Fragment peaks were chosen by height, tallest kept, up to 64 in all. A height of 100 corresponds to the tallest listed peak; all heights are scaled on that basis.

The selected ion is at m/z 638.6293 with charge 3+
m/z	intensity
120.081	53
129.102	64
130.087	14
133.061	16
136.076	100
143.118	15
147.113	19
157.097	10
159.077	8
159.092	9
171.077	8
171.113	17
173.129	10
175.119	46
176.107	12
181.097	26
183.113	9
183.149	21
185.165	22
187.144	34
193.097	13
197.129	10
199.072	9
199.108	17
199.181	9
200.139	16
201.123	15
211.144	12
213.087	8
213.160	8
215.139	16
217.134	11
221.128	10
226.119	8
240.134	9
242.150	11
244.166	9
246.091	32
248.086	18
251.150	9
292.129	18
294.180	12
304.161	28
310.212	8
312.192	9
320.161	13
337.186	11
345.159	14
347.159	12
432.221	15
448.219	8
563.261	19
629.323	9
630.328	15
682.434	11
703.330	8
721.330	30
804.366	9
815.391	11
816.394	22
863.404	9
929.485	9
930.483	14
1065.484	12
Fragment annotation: 136.08 Y immonium | 129.10 a2 | 175.12 y1 | 721.33 y6 | 304.16 y2 | 563.26 y4 | 432.22 y3 | 320.16 b3 | 294.18 internal PTL-H2O | 157.10 b2 | 804.37 y7-CH4SO | 312.19 internal PTL | 448.22 b4
Best candidate: VGYQPTLATDM[+15.9949]GTMQER
Est. probability: 0.99
Modifications: oxidation on M11
Elemental formula: C79H128N22O29S2
Mass error: +0.1 ppm
Explained intensity: 33%
Backbone bonds with an ion: 8 of 16
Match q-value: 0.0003
Precursor neutral mass: 1912.866 Da
Peptide ends: one end was not made by the enzyme
Order taken from the database: V1-G2, P5-M11, G12-T13

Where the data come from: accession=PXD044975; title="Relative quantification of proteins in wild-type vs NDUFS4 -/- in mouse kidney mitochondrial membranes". In terms of species, the sample is from Mus musculus. Experimental condition: material: kidney mitochondrial membranes; genotype: wild type; health: healthy; time: age 4-5 weeks. The proteins underwent trypsin digestion. The instrument in this experiment was Q Exactive HF; ions were fragmented by HCD.